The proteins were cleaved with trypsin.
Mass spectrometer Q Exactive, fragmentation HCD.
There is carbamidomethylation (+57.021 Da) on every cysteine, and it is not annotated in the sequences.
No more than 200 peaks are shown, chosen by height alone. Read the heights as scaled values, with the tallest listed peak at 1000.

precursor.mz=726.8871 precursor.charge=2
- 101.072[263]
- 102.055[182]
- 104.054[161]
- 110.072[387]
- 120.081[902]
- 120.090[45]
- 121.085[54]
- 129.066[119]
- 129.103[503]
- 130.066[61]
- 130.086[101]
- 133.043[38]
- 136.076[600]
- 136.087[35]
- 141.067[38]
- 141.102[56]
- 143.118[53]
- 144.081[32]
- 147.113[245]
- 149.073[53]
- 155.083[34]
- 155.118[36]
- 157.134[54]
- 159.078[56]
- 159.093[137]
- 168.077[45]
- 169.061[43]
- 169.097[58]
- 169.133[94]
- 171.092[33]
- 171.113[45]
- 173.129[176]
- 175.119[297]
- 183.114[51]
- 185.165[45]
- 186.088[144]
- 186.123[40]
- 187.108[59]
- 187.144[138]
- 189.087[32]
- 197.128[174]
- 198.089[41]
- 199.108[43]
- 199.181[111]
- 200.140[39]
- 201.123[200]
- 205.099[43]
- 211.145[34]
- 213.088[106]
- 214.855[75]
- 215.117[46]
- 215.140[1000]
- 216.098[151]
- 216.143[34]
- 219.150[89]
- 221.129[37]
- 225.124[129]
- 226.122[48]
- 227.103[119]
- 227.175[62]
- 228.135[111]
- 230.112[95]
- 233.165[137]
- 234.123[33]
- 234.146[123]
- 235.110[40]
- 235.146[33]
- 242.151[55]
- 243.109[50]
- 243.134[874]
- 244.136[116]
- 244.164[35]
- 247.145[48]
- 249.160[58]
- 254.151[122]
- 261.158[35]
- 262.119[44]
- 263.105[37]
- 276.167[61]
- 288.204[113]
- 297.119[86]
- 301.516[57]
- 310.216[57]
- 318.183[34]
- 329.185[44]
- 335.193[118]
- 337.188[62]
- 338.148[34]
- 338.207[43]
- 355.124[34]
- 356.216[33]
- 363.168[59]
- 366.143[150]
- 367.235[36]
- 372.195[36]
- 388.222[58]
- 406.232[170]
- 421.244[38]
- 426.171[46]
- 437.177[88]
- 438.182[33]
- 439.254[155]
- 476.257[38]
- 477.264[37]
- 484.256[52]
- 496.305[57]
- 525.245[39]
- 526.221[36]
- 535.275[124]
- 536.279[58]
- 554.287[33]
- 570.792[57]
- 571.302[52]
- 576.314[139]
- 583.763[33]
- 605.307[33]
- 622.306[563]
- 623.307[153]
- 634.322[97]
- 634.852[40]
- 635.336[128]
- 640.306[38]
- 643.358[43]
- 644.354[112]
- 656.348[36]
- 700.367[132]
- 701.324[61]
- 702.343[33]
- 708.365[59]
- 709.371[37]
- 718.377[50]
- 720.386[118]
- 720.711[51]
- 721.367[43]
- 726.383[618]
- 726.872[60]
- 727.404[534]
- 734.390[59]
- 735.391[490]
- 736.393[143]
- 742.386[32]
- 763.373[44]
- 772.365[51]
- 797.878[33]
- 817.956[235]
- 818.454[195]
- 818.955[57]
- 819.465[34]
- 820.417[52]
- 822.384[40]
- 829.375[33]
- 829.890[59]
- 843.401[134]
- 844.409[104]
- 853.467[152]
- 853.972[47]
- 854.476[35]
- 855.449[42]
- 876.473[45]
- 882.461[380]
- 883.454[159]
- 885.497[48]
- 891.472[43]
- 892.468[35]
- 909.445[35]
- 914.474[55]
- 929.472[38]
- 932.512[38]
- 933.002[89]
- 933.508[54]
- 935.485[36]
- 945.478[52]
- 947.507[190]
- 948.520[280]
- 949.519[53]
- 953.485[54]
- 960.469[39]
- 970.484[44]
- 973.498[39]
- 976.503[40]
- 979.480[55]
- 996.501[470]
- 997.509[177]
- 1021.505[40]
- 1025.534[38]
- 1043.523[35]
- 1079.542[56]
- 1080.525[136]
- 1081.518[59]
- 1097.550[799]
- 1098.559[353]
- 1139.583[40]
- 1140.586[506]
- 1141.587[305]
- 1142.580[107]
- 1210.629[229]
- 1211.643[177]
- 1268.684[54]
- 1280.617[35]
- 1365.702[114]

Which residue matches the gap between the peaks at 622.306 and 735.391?
Peak-to-peak difference 113.085; matches leucine or isoleucine (L/I), residue mass 113.084.

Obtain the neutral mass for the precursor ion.
That works out to 1451.760 Da: (m/z − 1.00728) × 2.

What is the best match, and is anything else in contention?
1. ELITNFISEATSK	probable, 90%

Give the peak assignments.
y1 147.113
y2 234.146
y3 335.193
y4 406.232
y5 535.275
y6 622.306
y7 735.391
y8 882.461
y9 996.501
y10 1097.550
y11 1210.629
b2 243.134
b3 356.216
b6 718.377
y1-H2O 129.103
y1-NH3 130.086
y4-H2O 388.222
y9-NH3 979.480
y10-H2O 1079.542
y10-NH3 1080.525
b2-H2O 225.124
b3-H2O 338.207
b4-H2O 439.254
b5-NH3 554.287
b6-H2O 700.367
a1 102.055
a2 215.140
int IS-CO 173.129
int IS-H2O 183.114
int TS 189.087
int TN-H2O 198.089
int LI-CO 199.181
int IS 201.123
int TN 216.098
int LI 227.175
int FI-CO 233.165
int NF-CO 234.123
int FI 261.158
int NF 262.119
int ITN 329.185
int TNF 363.168
imm F 120.081
imm F+i 121.085
a2+i 216.143
y2+i 235.146
b2+i 244.136
y5+i 536.279
y6+i 623.307
y7+i 736.393
y9+i 997.509
y10+i 1098.559
Likely co-fragmented peptide: AGYSDKVVIGMDVAASEFYR, 3+, precursor 726.69. Ions: b2 129.066, y1 175.119, y5 701.324, y6 772.365, b8 820.417, y7 843.401, b9 933.508